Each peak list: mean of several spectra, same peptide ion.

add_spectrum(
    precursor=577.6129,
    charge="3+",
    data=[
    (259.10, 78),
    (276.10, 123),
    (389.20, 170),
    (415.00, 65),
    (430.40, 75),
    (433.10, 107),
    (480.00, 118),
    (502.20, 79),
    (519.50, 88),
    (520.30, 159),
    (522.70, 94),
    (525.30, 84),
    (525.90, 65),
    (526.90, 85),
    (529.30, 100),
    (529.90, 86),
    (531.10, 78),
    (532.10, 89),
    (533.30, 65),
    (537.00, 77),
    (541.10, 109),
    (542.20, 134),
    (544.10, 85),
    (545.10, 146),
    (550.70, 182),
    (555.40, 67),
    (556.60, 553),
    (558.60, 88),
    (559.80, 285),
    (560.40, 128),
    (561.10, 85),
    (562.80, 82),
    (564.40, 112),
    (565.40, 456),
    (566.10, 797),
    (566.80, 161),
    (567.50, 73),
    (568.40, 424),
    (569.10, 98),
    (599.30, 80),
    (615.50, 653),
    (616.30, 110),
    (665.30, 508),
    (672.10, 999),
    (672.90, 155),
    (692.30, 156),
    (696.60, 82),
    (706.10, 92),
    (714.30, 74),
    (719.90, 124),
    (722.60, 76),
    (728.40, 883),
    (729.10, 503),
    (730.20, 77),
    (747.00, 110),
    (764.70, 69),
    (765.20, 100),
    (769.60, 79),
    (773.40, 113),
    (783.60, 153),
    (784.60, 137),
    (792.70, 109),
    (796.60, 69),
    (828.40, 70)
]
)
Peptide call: M(ox)QLIGGTWYGGEM(ox)KK
Certainty: very high, 99%
Other candidates: none in contention
Modifications: oxidation on M1 and oxidation on M13
Elemental formula: C76H119N19O23S2
Monoisotopic mass: 1729.8168 Da
Source protein: Phosphoenolpyruvate carboxykinase (ATP) (pckA, P22259)
Organism: Escherichia coli
Residues the ladder does not order: M1-Q2, T7-W8, G10-M13
Fragment matches:
672.10: y12 2+
728.40: y13 2+
615.50: y11 2+
665.30: y6
729.10: b13 2+
389.20: b3
276.10: b2
792.70: y14 2+ or b14 2+
558.60: y9 2+
599.30: b6-NH3
502.20: b4
259.10: b2-NH3
828.40: y7
415.00: y7 2+

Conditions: Sampled organism(s): Escherichia coli. The fragments were produced by CID. Fragments were measured at unit resolution, so match them within 0.5 m/z.